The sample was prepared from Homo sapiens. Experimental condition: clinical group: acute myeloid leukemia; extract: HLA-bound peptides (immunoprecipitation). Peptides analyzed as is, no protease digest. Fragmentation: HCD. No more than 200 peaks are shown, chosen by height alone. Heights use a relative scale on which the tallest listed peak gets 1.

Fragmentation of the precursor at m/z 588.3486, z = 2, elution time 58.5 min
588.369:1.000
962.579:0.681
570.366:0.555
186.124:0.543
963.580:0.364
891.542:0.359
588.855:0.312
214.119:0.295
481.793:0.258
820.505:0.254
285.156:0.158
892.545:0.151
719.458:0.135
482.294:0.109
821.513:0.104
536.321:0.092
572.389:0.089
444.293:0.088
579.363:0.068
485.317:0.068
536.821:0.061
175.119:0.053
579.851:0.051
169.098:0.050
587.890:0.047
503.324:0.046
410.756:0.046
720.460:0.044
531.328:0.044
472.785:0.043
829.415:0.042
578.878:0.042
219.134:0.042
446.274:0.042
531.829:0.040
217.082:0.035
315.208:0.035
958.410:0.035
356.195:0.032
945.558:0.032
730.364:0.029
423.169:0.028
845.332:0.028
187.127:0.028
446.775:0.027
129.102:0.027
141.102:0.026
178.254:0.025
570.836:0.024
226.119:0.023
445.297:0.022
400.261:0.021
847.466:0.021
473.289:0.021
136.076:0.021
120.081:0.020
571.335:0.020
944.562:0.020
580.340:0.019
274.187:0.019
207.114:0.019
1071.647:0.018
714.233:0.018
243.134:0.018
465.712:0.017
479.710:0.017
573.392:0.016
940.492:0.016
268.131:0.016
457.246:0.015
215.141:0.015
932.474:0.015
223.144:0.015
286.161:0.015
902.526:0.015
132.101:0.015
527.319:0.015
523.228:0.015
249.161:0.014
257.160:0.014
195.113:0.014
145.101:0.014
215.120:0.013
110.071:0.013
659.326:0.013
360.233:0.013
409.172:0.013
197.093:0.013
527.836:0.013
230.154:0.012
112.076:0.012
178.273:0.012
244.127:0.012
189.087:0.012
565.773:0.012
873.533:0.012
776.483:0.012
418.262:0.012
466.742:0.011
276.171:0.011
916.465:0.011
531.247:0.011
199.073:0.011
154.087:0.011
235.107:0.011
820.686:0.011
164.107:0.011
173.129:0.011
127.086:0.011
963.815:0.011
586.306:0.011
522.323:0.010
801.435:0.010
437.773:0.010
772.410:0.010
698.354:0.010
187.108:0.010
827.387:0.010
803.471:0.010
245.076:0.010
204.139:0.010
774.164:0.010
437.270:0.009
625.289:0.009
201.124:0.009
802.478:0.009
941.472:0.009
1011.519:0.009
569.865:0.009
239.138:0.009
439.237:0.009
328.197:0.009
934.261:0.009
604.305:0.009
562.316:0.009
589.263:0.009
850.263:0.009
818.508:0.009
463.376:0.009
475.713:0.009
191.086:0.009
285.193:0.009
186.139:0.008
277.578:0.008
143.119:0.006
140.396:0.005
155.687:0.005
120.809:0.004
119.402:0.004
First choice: NVAATFKGIVR (prob. 99%)
Monoisotopic mass: 1174.6822 Da; Precursor mass error: +0.3 ppm; Bonds covered: 9 of 10; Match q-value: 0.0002; Source protein: ATP-citrate synthase (ACLY, P53396); Observed mass: 1174.683 Da
Labelled peaks:
175.12 → y1
274.19 → y2
444.29 → y4
572.39 → y5
719.46 → y6
360.23 → y6 2+
820.51 → y7
410.76 → y7 2+
891.54 → y8
446.27 → y8 2+
962.58 → y9
481.79 → y9 2+
531.33 → y10 2+
214.12 → b2
285.16 → b3
356.20 → b4
457.25 → b5
604.31 → b6
803.47 → y7-NH3
873.53 → y8-H2O
437.27 → y8-H2O 2+
944.56 → y9-H2O
945.56 → y9-NH3
472.79 → y9-H2O 2+
522.32 → y10-H2O 2+
197.09 → b2-NH3
268.13 → b3-NH3
186.12 → a2
257.16 → a3
328.20 → a4
276.17 → int(FK)
120.08 → Imm-F
187.13 → a2 isotope
215.12 → b2 isotope
286.16 → b3 isotope
437.77 → y8-H2O 2+ isotope
445.30 → y4 isotope
446.78 → y8 2+ isotope
473.29 → y9-H2O 2+ isotope
482.29 → y9 2+ isotope
531.83 → y10 2+ isotope
573.39 → y5 isotope
720.46 → y6 isotope
821.51 → y7 isotope
892.55 → y8 isotope
963.58 → y9 isotope